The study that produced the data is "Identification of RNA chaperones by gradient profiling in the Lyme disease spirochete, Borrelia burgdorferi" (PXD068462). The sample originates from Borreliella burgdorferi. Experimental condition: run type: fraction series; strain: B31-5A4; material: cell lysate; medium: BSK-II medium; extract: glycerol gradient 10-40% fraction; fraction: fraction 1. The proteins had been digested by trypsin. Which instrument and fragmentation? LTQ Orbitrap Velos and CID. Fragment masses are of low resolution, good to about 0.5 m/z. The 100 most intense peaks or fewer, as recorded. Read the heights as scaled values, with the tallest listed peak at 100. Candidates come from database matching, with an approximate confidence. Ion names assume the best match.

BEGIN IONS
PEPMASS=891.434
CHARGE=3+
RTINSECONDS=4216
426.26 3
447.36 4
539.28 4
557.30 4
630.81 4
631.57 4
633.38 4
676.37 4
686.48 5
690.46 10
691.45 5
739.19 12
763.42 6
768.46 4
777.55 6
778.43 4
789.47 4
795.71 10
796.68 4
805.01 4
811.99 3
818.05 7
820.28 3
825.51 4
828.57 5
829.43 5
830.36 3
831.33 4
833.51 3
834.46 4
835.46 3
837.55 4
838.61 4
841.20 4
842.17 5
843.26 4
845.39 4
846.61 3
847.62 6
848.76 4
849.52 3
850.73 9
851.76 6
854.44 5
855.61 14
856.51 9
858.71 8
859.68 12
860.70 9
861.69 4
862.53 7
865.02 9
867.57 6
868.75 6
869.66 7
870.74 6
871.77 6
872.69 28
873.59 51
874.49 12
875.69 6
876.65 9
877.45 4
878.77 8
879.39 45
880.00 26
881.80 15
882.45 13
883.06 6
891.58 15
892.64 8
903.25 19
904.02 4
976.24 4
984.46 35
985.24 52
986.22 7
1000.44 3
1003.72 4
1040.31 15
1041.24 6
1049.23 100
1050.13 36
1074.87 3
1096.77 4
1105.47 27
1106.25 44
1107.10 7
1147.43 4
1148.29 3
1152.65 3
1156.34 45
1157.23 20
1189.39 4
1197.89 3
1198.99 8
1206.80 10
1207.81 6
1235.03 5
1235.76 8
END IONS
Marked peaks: y14^2+ at 739.19 | y15^2+ +I at 795.71 | y16^2+ +Q at 859.68 | y17^2+ +S at 903.25 | y18^2+ +Y at 984.46 | y19^2+ +E at 1049.23 | y20^2+ +L at 1105.47 | y21^2+ or b22^2+ at 1156.34 | y22^2+ or b23^2+ at 1206.80
Best candidate: SN[Deamidated]GTTLEYSQITDADNATKAVETLK via the M+1 peak
Estimated confidence: 85%
Other candidates: n/a
Mods: deamidation on N2; Elemental formula: C112H183N29O46; Calculated mass: 2670.2872 Da; Matched intensity: 26%; Cleavages seen: 7 of 24; Protein's organism: Borreliella burgdorferi; Measured neutral mass: 2671.280 Da (M+1 peak); Residues whose order the peaks leave open: S1-T5, T12-K25